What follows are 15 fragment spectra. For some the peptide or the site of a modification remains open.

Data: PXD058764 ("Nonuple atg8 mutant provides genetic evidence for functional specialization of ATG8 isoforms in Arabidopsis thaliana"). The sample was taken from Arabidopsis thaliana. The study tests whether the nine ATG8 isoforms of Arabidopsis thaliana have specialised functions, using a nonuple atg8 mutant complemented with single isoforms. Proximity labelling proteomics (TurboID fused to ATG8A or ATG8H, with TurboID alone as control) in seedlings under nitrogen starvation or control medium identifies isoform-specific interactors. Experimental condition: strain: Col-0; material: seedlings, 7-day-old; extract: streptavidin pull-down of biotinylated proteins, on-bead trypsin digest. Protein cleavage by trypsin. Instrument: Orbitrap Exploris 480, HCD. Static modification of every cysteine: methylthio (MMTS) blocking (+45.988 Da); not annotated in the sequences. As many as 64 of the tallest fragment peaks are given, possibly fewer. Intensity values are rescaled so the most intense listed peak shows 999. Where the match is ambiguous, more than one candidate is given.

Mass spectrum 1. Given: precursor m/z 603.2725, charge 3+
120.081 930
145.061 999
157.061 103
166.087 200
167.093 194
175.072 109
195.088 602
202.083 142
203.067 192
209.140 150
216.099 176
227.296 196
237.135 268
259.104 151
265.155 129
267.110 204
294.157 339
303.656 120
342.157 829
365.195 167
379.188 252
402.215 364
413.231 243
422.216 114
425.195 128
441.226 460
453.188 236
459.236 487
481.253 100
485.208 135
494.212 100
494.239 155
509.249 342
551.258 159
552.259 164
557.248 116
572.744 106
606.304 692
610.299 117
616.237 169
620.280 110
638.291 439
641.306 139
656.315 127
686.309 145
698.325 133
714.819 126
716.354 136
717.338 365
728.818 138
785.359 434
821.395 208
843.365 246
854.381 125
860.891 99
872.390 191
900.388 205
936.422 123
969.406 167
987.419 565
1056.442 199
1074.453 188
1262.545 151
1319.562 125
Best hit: SGGGIHEFSDSQFGHVF - 99%
Chemical formula: C81H110N22O26
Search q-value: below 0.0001
Stretches of unproven order: I5-H6
Marked peaks:
y1 166.087
y2 265.155
y3 402.215
y4 459.236
y5 606.304
y5 2+ 303.656
y7 821.395
y8 936.422
y16 2+ 860.891
b2 145.061
b3 202.083
b4 259.104
b6 509.249
b7 638.291
b8 785.359
b9 872.390
b10 987.419
b10 2+ 494.212
b11 1074.453
y4-H2O 441.226
y6-NH3 717.338
b7-H2O 620.280
b9-H2O 854.381
b10-H2O 969.406
b10-H2O 2+ 485.208
b11-H2O 1056.442
a6 481.253
a7 610.299
GH-CO internal 167.093
SD-CO internal 175.072
GH internal 195.088
SD internal 203.067
HV-CO internal 209.140
SQ internal 216.099
HV internal 237.135
HE internal 267.110
GHV internal 294.157
FGH internal 342.157
GGIH internal 365.195
immonium F 120.081

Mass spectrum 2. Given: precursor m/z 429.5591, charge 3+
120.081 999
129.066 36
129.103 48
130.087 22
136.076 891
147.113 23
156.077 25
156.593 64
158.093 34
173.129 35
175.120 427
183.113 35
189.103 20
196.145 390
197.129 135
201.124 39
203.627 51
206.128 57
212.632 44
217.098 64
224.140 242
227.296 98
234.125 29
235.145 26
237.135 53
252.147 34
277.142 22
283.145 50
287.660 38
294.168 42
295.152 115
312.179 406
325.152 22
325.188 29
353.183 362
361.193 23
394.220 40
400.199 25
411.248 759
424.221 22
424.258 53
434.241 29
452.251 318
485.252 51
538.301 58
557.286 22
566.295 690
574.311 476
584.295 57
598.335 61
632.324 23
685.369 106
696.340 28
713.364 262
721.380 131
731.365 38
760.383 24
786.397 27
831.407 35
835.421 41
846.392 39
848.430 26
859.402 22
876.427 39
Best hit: QIE(-18.01)VNFYVHR - 85% / something else - 15%
Chemical formula: C60H87N17O15
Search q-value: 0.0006
Stretches of unproven order: Q1-E3
Marked peaks:
y1 175.120
y2 312.179
y2 2+ 156.593
y3 411.248
y3 2+ 206.128
y4 574.311
y4 2+ 287.660
y5 721.380
y5 2+ 361.193
y6 835.421
b3 353.183
b4 452.251
b5 566.295
b6 713.364
b7 876.427
y1-NH3 158.093
y2-H2O 294.168
y2-NH3 295.152
y3-NH3 394.220
y4-NH3 557.286
b2-H2O 224.140
b4-H2O 434.241
b6-NH3 696.340
b7-NH3 859.402
a3 325.188
a4 424.258
a5 538.301
a6 685.369
a7 848.430
VH internal 237.135
E(-18.01)VN internal 325.152
YVH internal 400.199
immonium F 120.081
immonium Y 136.076

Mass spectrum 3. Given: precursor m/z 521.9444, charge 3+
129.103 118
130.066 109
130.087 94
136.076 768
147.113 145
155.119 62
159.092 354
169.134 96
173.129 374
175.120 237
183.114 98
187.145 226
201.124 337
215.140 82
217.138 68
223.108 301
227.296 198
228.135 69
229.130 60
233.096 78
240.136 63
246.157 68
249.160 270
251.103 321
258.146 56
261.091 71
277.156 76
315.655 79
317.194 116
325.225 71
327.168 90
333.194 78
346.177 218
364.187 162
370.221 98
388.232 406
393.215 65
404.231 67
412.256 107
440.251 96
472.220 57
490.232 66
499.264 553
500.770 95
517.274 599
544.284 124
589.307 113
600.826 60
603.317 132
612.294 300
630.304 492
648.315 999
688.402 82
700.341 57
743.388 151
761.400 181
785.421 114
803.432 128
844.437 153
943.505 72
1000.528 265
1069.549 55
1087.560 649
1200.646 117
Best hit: LSYLSGVT(-18.01)IMEAAAR - 85% / something else - 15%
Chemical formula: C69H114N18O21S
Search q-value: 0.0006
Stretches of unproven order: L1-S2
Marked peaks:
y1 175.120
y2 246.157
y3 317.194
y4 388.232
y5 517.274
y6 648.315
y7 761.400
y8 844.437
y9 943.505
y10 1000.528
y10 2+ 500.770
y11 1087.560
y11 2+ 544.284
y12 1200.646
y12 2+ 600.826
b2 201.124
b3 364.187
b8 803.432
y2-NH3 229.130
y4-H2O 370.221
y5-H2O 499.264
y6-H2O 630.304
y6-H2O 2+ 315.655
y7-H2O 743.388
y11-H2O 1069.549
b2-H2O 183.114
b3-H2O 346.177
b6-H2O 603.317
b8-H2O 785.421
a2 173.129
SY-CO internal 223.108
ME-CO internal 233.096
GVT(-18.01) internal 240.136
YL-CO internal 249.160
SY internal 251.103
LSG internal 258.146
ME internal 261.091
YL internal 277.156
SGVT(-18.01) internal 327.168
immonium Y 136.076

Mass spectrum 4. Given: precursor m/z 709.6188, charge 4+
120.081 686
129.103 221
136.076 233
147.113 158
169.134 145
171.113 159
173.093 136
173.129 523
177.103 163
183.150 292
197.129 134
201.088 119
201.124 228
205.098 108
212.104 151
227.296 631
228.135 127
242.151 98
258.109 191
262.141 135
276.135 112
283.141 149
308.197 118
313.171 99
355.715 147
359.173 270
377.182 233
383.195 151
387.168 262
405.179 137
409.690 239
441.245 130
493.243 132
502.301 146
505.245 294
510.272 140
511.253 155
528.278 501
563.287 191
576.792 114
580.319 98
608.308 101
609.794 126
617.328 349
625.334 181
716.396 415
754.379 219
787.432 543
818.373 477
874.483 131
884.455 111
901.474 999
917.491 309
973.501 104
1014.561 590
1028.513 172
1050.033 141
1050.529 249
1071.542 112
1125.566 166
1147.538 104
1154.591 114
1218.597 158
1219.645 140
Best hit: no reliable match

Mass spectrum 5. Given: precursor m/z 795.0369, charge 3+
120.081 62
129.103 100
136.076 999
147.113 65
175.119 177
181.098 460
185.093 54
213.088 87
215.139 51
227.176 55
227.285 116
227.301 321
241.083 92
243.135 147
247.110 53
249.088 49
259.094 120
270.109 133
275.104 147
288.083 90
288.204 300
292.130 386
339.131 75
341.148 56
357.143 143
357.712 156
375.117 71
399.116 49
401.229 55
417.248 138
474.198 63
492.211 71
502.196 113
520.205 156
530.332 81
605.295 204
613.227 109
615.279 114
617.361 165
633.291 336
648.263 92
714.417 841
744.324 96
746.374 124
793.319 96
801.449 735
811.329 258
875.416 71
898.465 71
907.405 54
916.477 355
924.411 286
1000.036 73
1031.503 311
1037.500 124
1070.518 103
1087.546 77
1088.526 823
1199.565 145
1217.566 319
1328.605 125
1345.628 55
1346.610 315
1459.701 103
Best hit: YQPDGSYLIEEGN(+0.98)DSPSLELR - 99%
Chemical formula: C103H155N25O40
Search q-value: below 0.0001
Stretches of unproven order: Y1-Q2, P3-S6
Marked peaks:
y1 175.119
y2 288.204
y3 417.248
y4 530.332
y5 617.361
y6 714.417
y6 2+ 357.712
y7 801.449
y7 2+ 401.229
y8 916.477
y9 1031.503
y10 1088.526
y11 1217.566
y12 1346.610
y13 1459.701
b2 292.130
b6 648.263
b7 811.329
b8 924.411
b9 1037.500
y8-H2O 898.465
y10-H2O 1070.518
y11-H2O 1199.565
y12-H2O 1328.605
b2-NH3 275.104
b7-H2O 793.319
SP internal 185.093
PD internal 213.088
IE-CO internal 215.139
LI internal 227.176
EE-H2O internal 241.083
IE internal 243.135
EE internal 259.094
PDG internal 270.109
GN(+0.98)D internal 288.083
QPD internal 341.148
PDGS internal 357.143
GN(+0.98)DS internal 375.117
PDGSY internal 520.205
PDGSYL internal 633.291
immonium Y 136.076

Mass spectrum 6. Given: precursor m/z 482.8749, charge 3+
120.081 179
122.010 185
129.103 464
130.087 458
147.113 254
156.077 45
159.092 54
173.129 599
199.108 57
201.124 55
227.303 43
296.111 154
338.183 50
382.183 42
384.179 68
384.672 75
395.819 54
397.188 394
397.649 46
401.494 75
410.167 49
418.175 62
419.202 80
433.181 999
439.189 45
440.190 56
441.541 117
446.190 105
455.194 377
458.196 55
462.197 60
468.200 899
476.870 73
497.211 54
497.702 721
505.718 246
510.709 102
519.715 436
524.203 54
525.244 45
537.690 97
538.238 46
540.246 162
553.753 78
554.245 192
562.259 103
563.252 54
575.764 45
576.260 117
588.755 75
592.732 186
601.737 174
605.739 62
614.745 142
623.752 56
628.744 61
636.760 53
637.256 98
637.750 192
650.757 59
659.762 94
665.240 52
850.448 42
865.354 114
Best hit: SLHTLFGDELCK plus a calcium ion in place of two protons (+37.947 Da), site not determined - 90%
Source protein: Albumin (ALB, P02769)
Species: Bos taurus
Marked peaks:
y1 147.113
y2 296.111
y4 538.238
y10 2+ 623.752
b2 201.124
b3 338.183
b8 2+ 455.194
b9 2+ 519.715
b10 2+ 576.260
b11 2+ 650.757
y1-H2O 129.103
y1-NH3 130.087
y10-H2O 2+ 614.745
b8-H2O 2+ 446.190
b9-H2O 2+ 510.709
a2 173.129
prec-H2O 3+ 476.870
immonium F 120.081

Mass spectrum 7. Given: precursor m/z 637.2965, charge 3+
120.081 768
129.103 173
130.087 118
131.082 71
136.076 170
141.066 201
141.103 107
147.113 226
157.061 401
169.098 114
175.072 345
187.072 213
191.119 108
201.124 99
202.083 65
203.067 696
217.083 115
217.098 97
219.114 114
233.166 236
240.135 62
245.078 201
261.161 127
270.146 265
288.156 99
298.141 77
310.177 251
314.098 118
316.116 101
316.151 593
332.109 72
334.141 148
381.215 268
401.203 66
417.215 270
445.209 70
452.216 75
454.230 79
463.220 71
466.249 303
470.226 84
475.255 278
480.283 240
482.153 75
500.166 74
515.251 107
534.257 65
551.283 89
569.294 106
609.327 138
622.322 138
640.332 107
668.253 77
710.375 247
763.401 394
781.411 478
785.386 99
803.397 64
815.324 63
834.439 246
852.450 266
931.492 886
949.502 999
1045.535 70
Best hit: SDLFADES(-18.01)NPAATEVAYK - 30% / SDLFAD(-18.01)ESNPAATEVAYK - 25% / SDLFADE(-18.01)SNPAATEVAYK - 25% / something else - 20%
Marked peaks for the leading candidate:
y1 147.113
y2 310.177
y3 381.215
y4 480.283
y5 609.327
y6 710.375
y7 781.411
y8 852.450
y9 949.502
y9 2+ 475.255
b2 203.067
b3 316.151
b4 463.220
b5 534.257
y1-H2O 129.103
y1-NH3 130.087
y7-H2O 763.401
y8-H2O 834.439
y9-H2O 931.492
y9-H2O 2+ 466.249
y10-H2O 1045.535
b3-H2O 298.141
b4-H2O 445.209
a2 175.072
a3 288.156
PA-CO internal 141.103
PA internal 169.098
AD internal 187.072
FA-CO internal 191.119
DE-CO internal 217.083
FA internal 219.114
LF-CO internal 233.166
PAA internal 240.135
DE internal 245.078
LF internal 261.161
DES(-18.01) internal 314.098
ADE internal 316.116
FAD internal 334.141
ATEV internal 401.203
PAATE internal 470.226
PAATEV internal 569.294
immonium F 120.081
immonium Y 136.076

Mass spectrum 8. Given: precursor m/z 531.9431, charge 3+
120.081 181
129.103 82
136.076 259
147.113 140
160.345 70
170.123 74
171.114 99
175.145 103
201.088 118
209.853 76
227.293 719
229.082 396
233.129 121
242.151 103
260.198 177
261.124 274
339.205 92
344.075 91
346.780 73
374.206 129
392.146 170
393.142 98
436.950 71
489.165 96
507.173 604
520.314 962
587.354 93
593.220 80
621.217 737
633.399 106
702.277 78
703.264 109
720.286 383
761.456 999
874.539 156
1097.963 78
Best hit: (+26.02)-SDYDNVIGALPYLK - 90%
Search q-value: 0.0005
Source protein: Large ribosomal subunit protein bL35c (RPL35, Q8VZ55)
Species: Arabidopsis thaliana
Stretches of unproven order: S1-D2, G8-A9, P11-Y12
Marked peaks:
y1 147.113
y2 260.198
y4 520.314
y5 633.399
y7 761.456
y8 874.539
b2 229.082
b3 392.146
b4 507.173
b5 621.217
b6 720.286
y1-H2O 129.103
b4-H2O 489.165
b6-H2O 702.277
b6-NH3 703.264
a2 201.088
a5 593.220
IG internal 171.114
PY-CO internal 233.129
IGA internal 242.151
PY internal 261.124
GALP internal 339.205
LPY internal 374.206
YDN internal 393.142
immonium Y 136.076

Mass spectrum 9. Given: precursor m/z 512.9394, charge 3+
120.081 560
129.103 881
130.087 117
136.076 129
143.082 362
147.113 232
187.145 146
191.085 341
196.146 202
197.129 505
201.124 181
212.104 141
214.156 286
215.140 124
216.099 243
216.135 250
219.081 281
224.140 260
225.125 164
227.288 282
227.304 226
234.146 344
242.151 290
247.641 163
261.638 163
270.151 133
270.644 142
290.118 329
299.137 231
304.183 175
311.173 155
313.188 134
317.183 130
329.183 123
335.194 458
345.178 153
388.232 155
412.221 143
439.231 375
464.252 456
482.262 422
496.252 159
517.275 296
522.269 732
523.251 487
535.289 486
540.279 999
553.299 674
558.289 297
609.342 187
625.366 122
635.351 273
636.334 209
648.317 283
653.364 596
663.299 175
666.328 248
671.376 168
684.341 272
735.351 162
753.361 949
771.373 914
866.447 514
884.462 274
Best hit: unknown

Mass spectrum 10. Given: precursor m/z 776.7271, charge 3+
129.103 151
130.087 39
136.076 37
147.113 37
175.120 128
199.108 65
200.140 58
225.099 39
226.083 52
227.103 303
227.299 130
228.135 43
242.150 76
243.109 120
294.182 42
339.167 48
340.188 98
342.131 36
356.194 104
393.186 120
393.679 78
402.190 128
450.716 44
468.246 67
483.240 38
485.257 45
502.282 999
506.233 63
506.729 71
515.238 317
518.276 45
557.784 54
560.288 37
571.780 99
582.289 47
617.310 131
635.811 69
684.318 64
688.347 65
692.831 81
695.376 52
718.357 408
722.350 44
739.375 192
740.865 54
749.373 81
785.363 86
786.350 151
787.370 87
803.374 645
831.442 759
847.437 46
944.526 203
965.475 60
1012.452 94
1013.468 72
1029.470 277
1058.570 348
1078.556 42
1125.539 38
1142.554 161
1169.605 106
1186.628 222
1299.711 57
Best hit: QAK(+28.03)GM(+15.99)QDPEIQNILTDPVMR - 70% / something else - 30%
Marked peaks:
y1 175.120
y4 502.282
y5 617.310
y6 718.357
y7 831.442
y8 944.526
y9 1058.570
y10 1186.628
y11 1299.711
b5 560.288
b6 688.347
b7 803.374
b7 2+ 402.190
b8 2+ 450.716
b9 1029.470
b9 2+ 515.238
b10 1142.554
b10 2+ 571.780
b11 2+ 635.811
b12 2+ 692.831
b13 2+ 749.373
y4-NH3 485.257
y10-NH3 1169.605
b7-CH4SO 739.375
b7-H2O 785.363
b7-NH3 786.350
b7-H2O 2+ 393.186
b7-NH3 2+ 393.679
b9-CH4SO 965.475
b9-NH3 1012.452
b9-H2O 2+ 506.233
b9-NH3 2+ 506.729
b10-CH4SO 1078.556
b12-NH3 2+ 684.318
b13-NH3 2+ 740.865
b15-H2O 2+ 847.437
PE-CO internal 199.108
NI-CO internal 200.140
PE internal 227.103
NI internal 228.135
IQ internal 242.150
QN internal 243.109
PEI internal 340.188
DPE internal 342.131
IQN internal 356.194
PEIQ internal 468.246
PEIQN internal 582.289
PEIQNI internal 695.376

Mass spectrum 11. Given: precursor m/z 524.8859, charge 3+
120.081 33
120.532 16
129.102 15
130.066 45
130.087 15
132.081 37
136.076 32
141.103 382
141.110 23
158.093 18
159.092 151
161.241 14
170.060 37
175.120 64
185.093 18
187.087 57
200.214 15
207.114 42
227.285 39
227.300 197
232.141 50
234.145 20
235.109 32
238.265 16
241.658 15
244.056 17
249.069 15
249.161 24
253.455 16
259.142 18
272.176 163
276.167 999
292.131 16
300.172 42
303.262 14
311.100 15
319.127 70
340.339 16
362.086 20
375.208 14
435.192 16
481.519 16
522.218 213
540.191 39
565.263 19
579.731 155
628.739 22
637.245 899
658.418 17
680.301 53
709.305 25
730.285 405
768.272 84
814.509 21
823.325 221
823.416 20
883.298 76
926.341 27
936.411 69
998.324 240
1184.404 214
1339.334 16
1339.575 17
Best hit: LWDDGVIDPCDTR plus a sodium ion in place of a proton (+21.982 Da), site not determined - 85% / something else - 15%
Marked peaks:
y1 175.120
y2 276.167
y4 540.191
y5 637.245
y5 2+ 319.127
y9 2+ 522.218
y10 2+ 579.731
y12 2+ 730.285
b2 300.172
b8 936.411
y1-NH3 158.093
y2-NH3 259.142
a2 272.176
PCD internal 362.086
immonium W 159.092

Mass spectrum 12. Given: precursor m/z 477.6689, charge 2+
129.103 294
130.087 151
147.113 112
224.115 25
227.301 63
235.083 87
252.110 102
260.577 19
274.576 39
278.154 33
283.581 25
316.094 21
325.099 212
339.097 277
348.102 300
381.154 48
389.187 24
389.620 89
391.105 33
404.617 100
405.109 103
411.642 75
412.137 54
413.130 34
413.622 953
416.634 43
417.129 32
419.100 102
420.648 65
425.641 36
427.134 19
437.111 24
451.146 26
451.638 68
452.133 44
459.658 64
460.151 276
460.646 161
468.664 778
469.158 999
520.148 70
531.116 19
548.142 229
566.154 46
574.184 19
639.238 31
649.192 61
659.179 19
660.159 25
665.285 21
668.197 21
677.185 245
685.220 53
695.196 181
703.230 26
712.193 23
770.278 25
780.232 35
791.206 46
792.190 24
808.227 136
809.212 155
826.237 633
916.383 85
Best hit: NHEEEMK plus a calcium ion in place of two protons (+37.947 Da), site not determined - 90%
Source protein: Keratin, type I cytoskeletal 10 (KRT10, P13645)
Species: Homo sapiens
Marked peaks:
y1 147.113
y2 278.154
y5 703.230
y6 2+ 420.648
b2 252.110
b3 419.100
b4 548.142
b4 2+ 274.576
b5 677.185
b5 2+ 339.097
b6 808.227
b6 2+ 404.617
y1-H2O 129.103
y1-NH3 130.087
y3-H2O 389.187
y5-H2O 685.220
y6-H2O 2+ 411.642
y6-NH3 2+ 412.137
b2-NH3 235.083
b4-NH3 531.116
b5-H2O 659.179
b5-NH3 660.159
b6-NH3 791.206
a2 224.115
a3 391.105
a4 520.148
a5 649.192
a6 780.232
prec-H2O 2+ 468.664
prec-NH3 2+ 469.158

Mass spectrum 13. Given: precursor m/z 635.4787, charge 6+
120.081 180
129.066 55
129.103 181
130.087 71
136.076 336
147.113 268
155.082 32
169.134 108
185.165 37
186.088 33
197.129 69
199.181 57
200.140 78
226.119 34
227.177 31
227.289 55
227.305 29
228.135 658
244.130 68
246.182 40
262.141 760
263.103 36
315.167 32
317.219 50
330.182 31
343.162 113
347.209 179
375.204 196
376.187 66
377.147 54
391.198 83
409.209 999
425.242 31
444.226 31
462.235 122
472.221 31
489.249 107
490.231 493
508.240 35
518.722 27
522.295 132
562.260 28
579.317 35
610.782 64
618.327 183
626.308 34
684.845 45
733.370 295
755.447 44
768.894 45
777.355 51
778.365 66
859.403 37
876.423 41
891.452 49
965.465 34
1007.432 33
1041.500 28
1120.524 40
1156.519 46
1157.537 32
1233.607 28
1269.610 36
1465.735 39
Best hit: GAANFTSQVIIMNHPGQIGN(+0.98)GYAPVLDCHTSHIAVK - 65% / GAANFTSQVIIMN(+0.98)HPGQIGNGYAPVLDCHTSHIAVK - 15% / something else - 20%
Marked peaks for the leading candidate:
y1 147.113
y2 246.182
y3 317.219
y7 755.447
y9 1041.500
y10 1156.519
y11 1269.610
y12 2+ 684.845
y13 1465.735
y13 2+ 733.370
y13 3+ 489.249
y14 2+ 768.894
b2 129.066
b6 562.260
b8 777.355
b9 876.423
y1-H2O 129.103
y1-NH3 130.087
y11-H2O 2+ 626.308
b9-NH3 859.403
SQV internal 315.167
IGN(+0.98)G internal 343.162
PVLD internal 425.242
immonium F 120.081
immonium Y 136.076

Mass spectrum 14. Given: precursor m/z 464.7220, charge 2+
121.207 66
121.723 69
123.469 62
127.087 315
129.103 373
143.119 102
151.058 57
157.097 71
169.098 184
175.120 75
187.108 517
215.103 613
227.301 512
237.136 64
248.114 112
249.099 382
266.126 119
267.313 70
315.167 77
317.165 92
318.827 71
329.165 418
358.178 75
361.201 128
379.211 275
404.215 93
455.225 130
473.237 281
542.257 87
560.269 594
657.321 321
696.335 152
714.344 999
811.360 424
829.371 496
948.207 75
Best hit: VDGPSS(-18.01)AEGK - 75% / VDGPSSAE(-18.01)GK - 10% / something else - 15%
Marked peaks for the leading candidate:
y4 404.215
y5 473.237
y6 560.269
y7 657.321
y7 2+ 329.165
y8 714.344
y9 829.371
b2 215.103
y1-H2O 129.103
y3-H2O 315.167
y5-H2O 455.225
y6-H2O 542.257
y8-H2O 696.335
y9-H2O 811.360
a2 187.108

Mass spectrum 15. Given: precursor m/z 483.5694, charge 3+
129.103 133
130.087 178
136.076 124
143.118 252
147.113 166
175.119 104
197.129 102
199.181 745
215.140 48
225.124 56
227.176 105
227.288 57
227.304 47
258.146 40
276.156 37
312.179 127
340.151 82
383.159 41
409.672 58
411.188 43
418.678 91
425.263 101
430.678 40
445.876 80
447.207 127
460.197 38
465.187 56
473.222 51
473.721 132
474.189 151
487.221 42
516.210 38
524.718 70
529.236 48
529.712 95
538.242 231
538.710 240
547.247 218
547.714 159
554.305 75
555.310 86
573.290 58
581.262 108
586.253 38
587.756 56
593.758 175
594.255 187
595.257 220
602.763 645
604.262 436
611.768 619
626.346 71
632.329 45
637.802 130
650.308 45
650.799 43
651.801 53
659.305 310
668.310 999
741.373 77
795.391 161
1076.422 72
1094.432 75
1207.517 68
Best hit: IIEEAPAPNISEK with a calcium ion in place of two protons (+37.947 Da); the site is not settled - 90%
Marked peaks:
y1 147.113
y2 276.156
y10 2+ 547.247
y11 2+ 611.768
y12 2+ 668.310
y12 3+ 445.876
b2 227.176
y1-H2O 129.103
y1-NH3 130.087
y2-H2O 258.146
y5-NH3 573.290
y10-H2O 2+ 538.242
y11-H2O 2+ 602.763
y12-H2O 2+ 659.305
a2 199.181